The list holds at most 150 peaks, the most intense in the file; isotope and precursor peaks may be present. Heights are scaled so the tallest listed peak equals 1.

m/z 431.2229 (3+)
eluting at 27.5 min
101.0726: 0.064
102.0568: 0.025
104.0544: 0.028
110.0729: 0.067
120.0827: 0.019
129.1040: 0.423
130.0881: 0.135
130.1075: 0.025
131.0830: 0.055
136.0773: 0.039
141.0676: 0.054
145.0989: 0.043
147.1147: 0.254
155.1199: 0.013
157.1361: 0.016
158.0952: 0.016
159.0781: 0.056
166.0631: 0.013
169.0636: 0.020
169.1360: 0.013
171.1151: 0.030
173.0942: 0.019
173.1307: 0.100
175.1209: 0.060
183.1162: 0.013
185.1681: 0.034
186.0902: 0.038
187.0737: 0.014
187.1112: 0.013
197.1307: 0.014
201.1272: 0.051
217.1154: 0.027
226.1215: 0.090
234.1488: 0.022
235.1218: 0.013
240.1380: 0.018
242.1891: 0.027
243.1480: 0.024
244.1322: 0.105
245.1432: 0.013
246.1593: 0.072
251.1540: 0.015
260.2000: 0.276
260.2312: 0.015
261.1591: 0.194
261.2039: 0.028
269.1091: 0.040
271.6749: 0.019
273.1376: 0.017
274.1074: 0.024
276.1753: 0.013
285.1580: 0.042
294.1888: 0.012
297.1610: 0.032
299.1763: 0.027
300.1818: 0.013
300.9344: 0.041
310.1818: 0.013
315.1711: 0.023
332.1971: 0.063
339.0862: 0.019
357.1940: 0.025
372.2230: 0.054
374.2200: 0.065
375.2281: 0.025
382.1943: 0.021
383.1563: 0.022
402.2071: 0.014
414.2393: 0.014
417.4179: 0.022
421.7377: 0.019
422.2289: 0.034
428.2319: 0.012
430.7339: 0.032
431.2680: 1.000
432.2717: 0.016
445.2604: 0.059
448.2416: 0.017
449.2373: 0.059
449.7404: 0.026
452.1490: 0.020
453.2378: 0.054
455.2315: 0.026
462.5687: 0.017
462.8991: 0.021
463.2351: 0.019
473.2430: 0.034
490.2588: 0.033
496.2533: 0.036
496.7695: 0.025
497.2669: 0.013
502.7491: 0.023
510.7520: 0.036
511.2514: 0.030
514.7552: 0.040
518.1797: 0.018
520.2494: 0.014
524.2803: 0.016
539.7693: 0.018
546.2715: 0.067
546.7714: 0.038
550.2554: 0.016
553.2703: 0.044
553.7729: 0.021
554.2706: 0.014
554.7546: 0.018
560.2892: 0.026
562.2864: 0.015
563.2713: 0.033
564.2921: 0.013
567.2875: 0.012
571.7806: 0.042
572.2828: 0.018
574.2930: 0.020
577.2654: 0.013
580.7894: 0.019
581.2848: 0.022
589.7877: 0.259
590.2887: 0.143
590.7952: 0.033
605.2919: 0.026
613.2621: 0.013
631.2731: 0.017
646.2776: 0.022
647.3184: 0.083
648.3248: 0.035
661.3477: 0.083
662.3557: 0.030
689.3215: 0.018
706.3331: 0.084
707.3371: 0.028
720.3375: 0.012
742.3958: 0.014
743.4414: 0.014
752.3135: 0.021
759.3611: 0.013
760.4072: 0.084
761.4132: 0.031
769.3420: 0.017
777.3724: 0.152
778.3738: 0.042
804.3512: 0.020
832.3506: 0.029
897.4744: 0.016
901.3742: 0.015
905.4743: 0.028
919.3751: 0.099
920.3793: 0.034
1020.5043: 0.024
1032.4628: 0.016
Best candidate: ISADKATDDDIK (almost certain)
Molecular formula: C53H90N14O23 | Precursor error: +12.8 ppm | Matched intensity: 35% | Bonds covered: 10 of 11 | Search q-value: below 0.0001 | Order not shown by the fragments: T7-D8
Ions assigned: 147.1147 [y(1)], 260.2000 [y(2)], 375.2281 [y(3)], 490.2588 [y(4)], 706.3331 [y(6)], 777.3724 [y(7)], 905.4743 [y(8)], 453.2378 [y(8)(2+)], 1020.5043 [y(9)], 510.7520 [y(9)(2+)], 546.2715 [y(10)(2+)], 589.7877 [y(11)(2+)], 201.1272 [b(2)], 1032.4628 [b(10)], 129.1040 [y(1)-18], 130.0881 [y(1)-17], 242.1891 [y(2)-18], 759.3611 [y(7)-18], 183.1162 [b(2)-18], 173.1307 [a(2)], 274.1074 [int. SAD], 315.1711 [int. ADK], 130.1075 [y(1)-18 M+1], 261.2039 [y(2) M+1], 511.2514 [y(9)(2+) M+1], 546.7714 [y(10)(2+) M+1], 590.2887 [y(11)(2+) M+1], 590.7952 [y(11)(2+) M+2], 707.3371 [y(6) M+1], 778.3738 [y(7) M+1]

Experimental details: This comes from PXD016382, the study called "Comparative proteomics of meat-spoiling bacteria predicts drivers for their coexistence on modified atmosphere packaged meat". The digesting enzyme was trypsin. Instrument = Q Exactive HF-X; fragmentation = HCD.